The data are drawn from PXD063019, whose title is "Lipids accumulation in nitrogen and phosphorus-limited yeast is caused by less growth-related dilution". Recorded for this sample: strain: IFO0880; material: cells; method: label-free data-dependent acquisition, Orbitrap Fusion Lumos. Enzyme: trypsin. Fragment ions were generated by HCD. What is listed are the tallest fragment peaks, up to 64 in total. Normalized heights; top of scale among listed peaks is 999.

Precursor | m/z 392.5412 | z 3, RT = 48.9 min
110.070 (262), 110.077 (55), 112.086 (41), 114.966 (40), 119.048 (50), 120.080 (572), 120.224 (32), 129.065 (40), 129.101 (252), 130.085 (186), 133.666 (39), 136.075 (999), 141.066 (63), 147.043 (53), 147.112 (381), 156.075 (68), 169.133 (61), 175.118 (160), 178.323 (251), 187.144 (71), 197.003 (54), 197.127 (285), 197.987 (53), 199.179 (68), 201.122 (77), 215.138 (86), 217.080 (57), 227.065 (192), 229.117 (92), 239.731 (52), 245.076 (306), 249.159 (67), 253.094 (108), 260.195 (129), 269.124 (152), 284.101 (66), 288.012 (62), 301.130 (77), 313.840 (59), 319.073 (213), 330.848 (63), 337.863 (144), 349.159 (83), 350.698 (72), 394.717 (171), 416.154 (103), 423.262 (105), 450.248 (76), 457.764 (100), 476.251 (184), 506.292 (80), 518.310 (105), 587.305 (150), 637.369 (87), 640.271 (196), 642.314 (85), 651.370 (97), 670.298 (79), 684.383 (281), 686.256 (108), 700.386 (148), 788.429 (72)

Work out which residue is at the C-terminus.
K, lysine.

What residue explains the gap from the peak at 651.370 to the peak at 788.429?
Difference 137.059, in line with histidine (H) (residue mass 137.059).

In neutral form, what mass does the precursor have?
Take the m/z, subtract 1.00728, multiply what remains by 3, and you get 1174.602 Da.

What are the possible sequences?
1. (-17.03)-QLYHDLYLK	99%

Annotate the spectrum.
ion	m/z
y1	147.112
y2	260.195
y3	423.262
y5	651.370
y6	788.429
y6(2+)	394.717
y7(2+)	476.251
b5	640.271
y1-H2O	129.101
y1-NH3	130.085
a2	197.127
internal YHD	416.154
imm. H	110.070
imm. Y	136.075